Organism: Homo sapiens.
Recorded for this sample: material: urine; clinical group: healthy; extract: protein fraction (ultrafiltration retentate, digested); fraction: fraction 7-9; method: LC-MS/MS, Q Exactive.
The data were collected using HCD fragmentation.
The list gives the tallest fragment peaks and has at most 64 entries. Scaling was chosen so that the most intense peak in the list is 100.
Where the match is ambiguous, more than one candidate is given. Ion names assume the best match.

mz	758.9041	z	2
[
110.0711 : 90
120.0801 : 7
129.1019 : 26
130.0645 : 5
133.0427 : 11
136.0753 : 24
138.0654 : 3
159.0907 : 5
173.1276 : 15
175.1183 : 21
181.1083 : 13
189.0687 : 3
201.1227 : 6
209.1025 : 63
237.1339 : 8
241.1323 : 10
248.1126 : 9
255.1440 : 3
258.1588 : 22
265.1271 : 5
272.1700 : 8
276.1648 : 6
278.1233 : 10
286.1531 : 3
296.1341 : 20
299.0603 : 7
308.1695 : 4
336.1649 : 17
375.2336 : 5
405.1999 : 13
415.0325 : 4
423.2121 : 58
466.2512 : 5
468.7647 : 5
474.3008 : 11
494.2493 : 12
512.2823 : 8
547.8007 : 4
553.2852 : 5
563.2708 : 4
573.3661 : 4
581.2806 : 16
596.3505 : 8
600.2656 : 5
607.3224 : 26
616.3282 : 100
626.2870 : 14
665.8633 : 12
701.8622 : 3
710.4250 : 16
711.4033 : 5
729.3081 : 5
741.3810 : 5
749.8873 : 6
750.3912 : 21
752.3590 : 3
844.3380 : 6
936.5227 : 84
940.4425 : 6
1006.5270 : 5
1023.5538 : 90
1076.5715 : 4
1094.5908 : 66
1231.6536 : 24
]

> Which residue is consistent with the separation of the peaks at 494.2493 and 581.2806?
The difference is 87.0313, which corresponds to serine (S), residue mass 87.0320.

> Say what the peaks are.
175.1183 = y1 +R; 276.1648 = y2 +T; 375.2336 = y3 +V; 474.3008 = y4 +V; 573.3661 = y5 +V; 710.4250 = y6 +H; 936.5227 = y8 +PE; 468.7647 = y8²⁺; 1023.5538 = y9 +S; 512.2823 = y9²⁺; 1094.5908 = y10 +A; 547.8007 = y10²⁺; 1231.6536 = y11 +H; 616.3282 = y11²⁺; 665.8633 = y12²⁺ +V; 286.1531 = b2 +WV; 423.2121 = b3 +H; 494.2493 = b4 +A; 581.2806 = b5 +S; 1006.5270 = y9-NH3; 1076.5715 = y10-H2O; 607.3224 = y11-H2O²⁺; 405.1999 = b3-H2O; 563.2708 = b5-H2O; 258.1588 = a2; 466.2512 = a4; 553.2852 = a5; 750.3912 = p-NH3²⁺; 173.1276 = internal VT-CO; 181.1083 = internal HA-CO; 201.1227 = internal VT; 209.1025 = internal HA; 237.1339 = internal VH; 278.1233 = internal HAS-H2O; 296.1341 = internal HAS; 308.1695 = internal VHA; 110.0711 = imm. H; 159.0907 = imm. W

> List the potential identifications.
WVHASPEHVVVTR - 99%

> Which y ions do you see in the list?
y1, y2, y3, y4, y5, y6, y8, y9, y10, y11 and y12.

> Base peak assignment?
m/z 616.3282 is y11²⁺: the last 11 residues (HASPEHVVVTR), charge 2+.

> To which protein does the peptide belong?
Inter-alpha-trypsin inhibitor heavy chain H4 (ITIH4, Q14624), residues 793 to 805.

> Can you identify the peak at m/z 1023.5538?
m/z 1023.5538 is assigned as y9, that is, the last 9 residues (SPEHVVVTR), charge 1+.